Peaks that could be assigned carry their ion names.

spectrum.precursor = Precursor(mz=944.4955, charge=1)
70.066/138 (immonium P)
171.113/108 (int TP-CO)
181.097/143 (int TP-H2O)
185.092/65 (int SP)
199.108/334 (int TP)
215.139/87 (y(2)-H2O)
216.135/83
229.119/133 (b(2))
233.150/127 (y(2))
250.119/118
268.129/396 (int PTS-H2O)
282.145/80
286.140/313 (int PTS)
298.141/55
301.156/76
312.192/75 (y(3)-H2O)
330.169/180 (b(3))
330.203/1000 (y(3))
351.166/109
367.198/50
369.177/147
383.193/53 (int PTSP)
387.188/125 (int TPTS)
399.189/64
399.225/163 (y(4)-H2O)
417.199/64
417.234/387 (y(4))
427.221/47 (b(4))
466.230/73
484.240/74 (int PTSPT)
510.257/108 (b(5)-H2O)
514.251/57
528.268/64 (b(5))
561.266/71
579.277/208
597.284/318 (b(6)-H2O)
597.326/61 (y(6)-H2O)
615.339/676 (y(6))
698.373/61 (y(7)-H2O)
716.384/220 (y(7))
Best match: VETPTSPTL
Probability correct: 0.99
Next best: none
Matched intensity: 81% | Backbone bonds with an ion: 6 of 8 | Taxon: Homo sapiens | Observed mass: 943.488 Da | Order not shown by the fragments: V1-E2, T8-L9

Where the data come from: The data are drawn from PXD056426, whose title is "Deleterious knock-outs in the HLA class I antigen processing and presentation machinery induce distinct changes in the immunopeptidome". Organism of origin: Homo sapiens. Sample conditions: strain: HAP1; material: cultured cells; extract: HLA class I immunopeptides (W6/32 immunoprecipitation). The spectra come from peptides that were not subjected to protease digestion. Peptides were fragmented with HCD and the spectra were recorded on Q Exactive HF.